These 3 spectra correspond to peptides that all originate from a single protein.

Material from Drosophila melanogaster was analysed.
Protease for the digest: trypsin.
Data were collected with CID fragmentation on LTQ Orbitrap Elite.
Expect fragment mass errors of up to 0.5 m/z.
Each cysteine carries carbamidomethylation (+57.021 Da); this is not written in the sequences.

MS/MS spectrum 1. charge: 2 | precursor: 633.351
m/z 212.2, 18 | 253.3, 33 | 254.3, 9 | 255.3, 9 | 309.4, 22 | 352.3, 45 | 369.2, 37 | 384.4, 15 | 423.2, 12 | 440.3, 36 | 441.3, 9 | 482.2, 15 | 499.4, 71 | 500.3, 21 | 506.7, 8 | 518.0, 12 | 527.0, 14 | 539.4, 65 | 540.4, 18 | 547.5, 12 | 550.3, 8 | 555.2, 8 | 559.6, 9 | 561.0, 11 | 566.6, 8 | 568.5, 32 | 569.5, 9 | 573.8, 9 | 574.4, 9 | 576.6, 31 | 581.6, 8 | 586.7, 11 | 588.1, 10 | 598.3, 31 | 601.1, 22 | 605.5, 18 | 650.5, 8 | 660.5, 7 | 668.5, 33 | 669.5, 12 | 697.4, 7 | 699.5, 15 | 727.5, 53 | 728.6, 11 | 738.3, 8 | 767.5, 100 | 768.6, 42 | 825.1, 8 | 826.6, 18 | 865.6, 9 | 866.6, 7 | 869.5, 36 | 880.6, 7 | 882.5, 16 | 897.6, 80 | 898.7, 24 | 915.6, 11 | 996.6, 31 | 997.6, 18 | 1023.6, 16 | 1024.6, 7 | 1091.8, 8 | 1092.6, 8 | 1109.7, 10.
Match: LRNDVEVAPPR
Match probability: 0.99
Other possibilities: none
Fragment ions: 253.3 (b_2-NH3+); 352.3 (y_3-NH3+); 369.2 (y_3+); 384.4 (b_3+ or y_7++); 440.3 (y_4+); 441.3 (y_4+ M+1); 499.4 (b_4+); 500.3 (b_4+ M+1); 539.4 (y_5+); 540.4 (y_5+ M+1); 598.3 (b_5+); 650.5 (y_6-H2O+); 668.5 (y_6+); 669.5 (y_6+ M+1); 727.5 (b_6+); 728.6 (b_6+ M+1); 767.5 (y_7+); 768.6 (y_7+ M+1); 826.6 (b_7+); 880.6 (b_8-NH3+); 882.5 (y_8+); 897.6 (b_8+); 898.7 (b_8+ M+1); 996.6 (y_9+); 997.6 (y_9+ M+1); 1091.8 (b_10+)

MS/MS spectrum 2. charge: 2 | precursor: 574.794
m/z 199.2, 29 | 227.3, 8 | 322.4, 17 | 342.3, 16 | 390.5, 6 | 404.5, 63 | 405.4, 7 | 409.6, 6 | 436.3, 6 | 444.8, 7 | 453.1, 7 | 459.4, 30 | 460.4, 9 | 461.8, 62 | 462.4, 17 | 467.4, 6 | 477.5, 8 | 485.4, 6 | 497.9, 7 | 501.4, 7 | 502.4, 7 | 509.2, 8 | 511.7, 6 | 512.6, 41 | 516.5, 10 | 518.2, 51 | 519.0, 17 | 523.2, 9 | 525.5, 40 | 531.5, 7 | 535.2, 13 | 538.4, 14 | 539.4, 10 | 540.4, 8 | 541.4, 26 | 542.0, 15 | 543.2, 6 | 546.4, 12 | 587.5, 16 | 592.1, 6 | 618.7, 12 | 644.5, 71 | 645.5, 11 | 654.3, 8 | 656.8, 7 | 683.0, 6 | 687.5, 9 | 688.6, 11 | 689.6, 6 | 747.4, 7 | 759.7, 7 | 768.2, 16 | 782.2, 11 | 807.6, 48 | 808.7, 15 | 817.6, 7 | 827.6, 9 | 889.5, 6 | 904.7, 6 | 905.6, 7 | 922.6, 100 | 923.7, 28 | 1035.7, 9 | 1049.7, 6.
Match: ILDYGQHFR
Match probability: 0.99
Other possibilities: none
Fragment ions: 227.3 (b_2+); 322.4 (y_2+); 342.3 (b_3+); 404.5 (y_6++); 459.4 (y_3+); 460.4 (y_3+ M+1); 461.8 (y_7++); 477.5 (a_4+); 518.2 (y_8++); 587.5 (y_4+); 644.5 (y_5+); 645.5 (y_5+ M+1); 807.6 (y_6+); 808.7 (y_6+ M+1); 827.6 (b_7+); 905.6 (y_7-NH3+); 922.6 (y_7+); 923.7 (y_7+ M+1); 1035.7 (y_8+)

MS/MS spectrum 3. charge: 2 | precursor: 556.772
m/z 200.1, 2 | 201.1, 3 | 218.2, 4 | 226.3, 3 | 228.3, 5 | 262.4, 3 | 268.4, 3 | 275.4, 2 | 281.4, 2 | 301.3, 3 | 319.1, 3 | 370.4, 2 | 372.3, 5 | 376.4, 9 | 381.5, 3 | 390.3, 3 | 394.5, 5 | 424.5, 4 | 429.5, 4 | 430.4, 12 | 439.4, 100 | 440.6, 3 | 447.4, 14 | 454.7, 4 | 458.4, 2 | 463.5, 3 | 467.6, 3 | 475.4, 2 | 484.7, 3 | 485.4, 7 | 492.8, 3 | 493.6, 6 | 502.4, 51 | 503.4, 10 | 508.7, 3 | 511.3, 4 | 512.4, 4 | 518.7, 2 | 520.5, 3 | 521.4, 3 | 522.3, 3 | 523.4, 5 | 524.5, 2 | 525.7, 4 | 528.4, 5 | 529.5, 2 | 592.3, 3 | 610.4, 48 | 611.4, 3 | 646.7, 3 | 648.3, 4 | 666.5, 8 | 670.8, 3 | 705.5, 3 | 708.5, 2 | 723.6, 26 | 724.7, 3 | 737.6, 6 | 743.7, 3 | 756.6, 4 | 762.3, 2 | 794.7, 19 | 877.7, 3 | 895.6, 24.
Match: GCTALYATQK
Match probability: 0.99
Other possibilities: none
Fragment ions: 200.1 (b_2-H2O+); 218.2 (b_2+); 275.4 (y_2+); 301.3 (b_3-H2O+); 372.3 (b_4-H2O+); 376.4 (y_3+); 390.3 (b_4+); 430.4 (y_4-NH3+); 439.4 (y_8-H2O++); 447.4 (y_4+); 485.4 (b_5-H2O+); 610.4 (y_5+); 611.4 (y_5+ M+1); 666.5 (b_6+); 705.5 (y_6-H2O+); 723.6 (y_6+); 724.7 (y_6+ M+1); 737.6 (b_7+); 794.7 (y_7+); 877.7 (y_8-H2O+); 895.6 (y_8+)

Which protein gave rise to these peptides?
Secretory 16, isoform I (Sec16, X2JEM2).